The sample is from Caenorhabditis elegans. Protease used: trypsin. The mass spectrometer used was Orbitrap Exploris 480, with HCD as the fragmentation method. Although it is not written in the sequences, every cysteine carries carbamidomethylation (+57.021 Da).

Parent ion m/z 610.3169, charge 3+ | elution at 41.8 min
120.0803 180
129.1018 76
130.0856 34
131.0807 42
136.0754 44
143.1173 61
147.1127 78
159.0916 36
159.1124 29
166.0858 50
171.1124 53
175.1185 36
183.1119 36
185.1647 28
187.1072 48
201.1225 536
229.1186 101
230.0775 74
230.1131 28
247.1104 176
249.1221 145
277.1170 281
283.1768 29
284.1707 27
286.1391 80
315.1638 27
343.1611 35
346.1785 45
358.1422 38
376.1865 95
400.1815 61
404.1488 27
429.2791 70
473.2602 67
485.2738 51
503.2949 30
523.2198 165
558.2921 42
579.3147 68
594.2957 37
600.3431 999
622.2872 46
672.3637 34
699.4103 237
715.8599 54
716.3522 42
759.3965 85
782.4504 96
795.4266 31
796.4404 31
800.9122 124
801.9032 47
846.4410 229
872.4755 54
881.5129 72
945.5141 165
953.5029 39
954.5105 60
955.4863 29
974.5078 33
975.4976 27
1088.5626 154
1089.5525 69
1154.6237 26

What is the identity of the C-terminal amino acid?
The residue is lysine (K).

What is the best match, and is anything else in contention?
DLGINDISELSENPGKK (almost certain)

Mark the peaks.
a2 at 201.12 | y10 at 1088.56 | y15^2+ at 800.91 | b2 at 229.12 | y7 at 759.40 | b3 at 286.14 | y1 at 147.11 | y1-H2O at 129.10 | y4 at 429.28 | int(GIND) at 400.18 | y8 at 872.48 | y13^2+ at 715.86 | int(IND) at 343.16 | y1-NH3 at 130.09 | y6 at 672.36 | int(PGK) at 283.18